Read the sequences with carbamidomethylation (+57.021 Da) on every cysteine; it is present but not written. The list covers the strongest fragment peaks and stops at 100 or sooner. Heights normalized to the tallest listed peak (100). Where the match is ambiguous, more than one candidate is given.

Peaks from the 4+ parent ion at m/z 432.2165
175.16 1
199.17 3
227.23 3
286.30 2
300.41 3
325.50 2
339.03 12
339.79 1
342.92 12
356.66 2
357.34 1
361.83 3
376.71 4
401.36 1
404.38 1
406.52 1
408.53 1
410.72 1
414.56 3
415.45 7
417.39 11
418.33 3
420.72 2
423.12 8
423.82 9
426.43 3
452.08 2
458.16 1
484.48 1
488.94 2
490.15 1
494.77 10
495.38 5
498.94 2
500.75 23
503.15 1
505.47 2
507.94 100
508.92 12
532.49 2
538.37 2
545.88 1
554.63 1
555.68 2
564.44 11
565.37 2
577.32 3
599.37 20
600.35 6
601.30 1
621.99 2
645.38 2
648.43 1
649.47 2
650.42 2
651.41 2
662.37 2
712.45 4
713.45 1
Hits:
- LIQEDIYEAHEHTK - near certain
Theoretical neutral mass: 1724.8370 Da
Matched intensity: 61%
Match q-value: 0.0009
Ions assigned: y6^2 = 361.83, y7^2 = 426.43, y8^2 = 507.94, y8^3 = 339.03, y9^2 = 564.44, y10^2 = 621.99, y12^3 = 500.75, b2 = 227.23, b5 = 599.37, b6 = 712.45, y7-H2O^2 = 417.39, a2 = 199.17, b5 isotope = 600.35, b6 isotope = 713.45

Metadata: Organism of origin: Magallana gigas. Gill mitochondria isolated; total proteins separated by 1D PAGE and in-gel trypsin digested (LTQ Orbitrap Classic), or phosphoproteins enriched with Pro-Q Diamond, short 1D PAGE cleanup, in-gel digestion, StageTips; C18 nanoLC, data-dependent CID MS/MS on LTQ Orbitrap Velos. Experimental condition: material: gill mitochondria; extract: phosphoprotein-enriched mitochondrial proteins. Enzymatic digestion was performed using trypsin. Precursors were fragmented using CID. Fragment tolerance: 0.5 m/z.